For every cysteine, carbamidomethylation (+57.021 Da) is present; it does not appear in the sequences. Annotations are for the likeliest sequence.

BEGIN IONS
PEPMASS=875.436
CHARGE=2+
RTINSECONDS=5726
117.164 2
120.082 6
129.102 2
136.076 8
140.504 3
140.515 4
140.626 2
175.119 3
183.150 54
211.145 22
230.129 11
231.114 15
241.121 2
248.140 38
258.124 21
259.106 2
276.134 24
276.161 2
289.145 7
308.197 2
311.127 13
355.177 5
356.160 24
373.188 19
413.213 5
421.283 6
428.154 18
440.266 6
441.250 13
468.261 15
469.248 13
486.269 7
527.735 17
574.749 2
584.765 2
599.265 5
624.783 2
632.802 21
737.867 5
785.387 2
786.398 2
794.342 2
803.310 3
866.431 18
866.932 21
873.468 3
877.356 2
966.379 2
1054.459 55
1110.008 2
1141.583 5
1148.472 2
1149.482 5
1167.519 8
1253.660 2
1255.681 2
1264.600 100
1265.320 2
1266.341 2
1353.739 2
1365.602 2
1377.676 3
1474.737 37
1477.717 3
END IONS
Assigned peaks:
m/z 175.119: y1
m/z 794.342: y5
m/z 1054.459: y7
m/z 527.735: y7(2+)
m/z 1264.600: y9
m/z 632.802: y9(2+)
m/z 1377.676: y10
m/z 1474.737: y11
m/z 737.867: y11(2+)
m/z 276.134: b2
m/z 373.188: b3
m/z 486.269: b4
m/z 258.124: b2-18
m/z 259.106: b2-17
m/z 355.177: b3-18
m/z 356.160: b3-17
m/z 468.261: b4-18
m/z 469.248: b4-17
m/z 248.140: a2
m/z 866.431: precursor-18(2+)
m/z 866.932: precursor-17(2+)
m/z 183.150: int(PI-28)
m/z 211.145: int(PI)
m/z 308.197: int(PIP)
m/z 421.283: int(PIPL)
m/z 120.082: imm F
m/z 136.076: imm Y
Proposed sequence: QFPIPLPYCWLCR - 99%
Formula: C83H120N20O18S2
Explained intensity: 76%
Backbone bonds with an ion: 6 of 12
Protein: Pulmonary surfactant-associated protein B (SFTPB, P07988)
Position in protein: 200-212
Taxon: Homo sapiens
Precursor neutral mass: 1748.857 Da
Peptide ends: one end was not made by the enzyme
Order not shown by the fragments: Q1-F2, P5-L6, P7-Y8, C9-C12

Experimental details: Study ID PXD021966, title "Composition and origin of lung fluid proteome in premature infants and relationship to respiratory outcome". The sample material stems from Homo sapiens. Global proteomics of tracheal aspirate and plasma from intubated extremely premature infants with lung injury, to find the composition and origin of lung fluid proteins and candidate biomarkers of later respiratory outcome. This deposit contains tracheal aspirate and plasma runs from different infants. Sample details: material: tracheal aspirate; clinical group: intubated premature infant with lung injury. enzyme=trypsin. The fragmentation method was HCD, and the measurements were made on Q Exactive.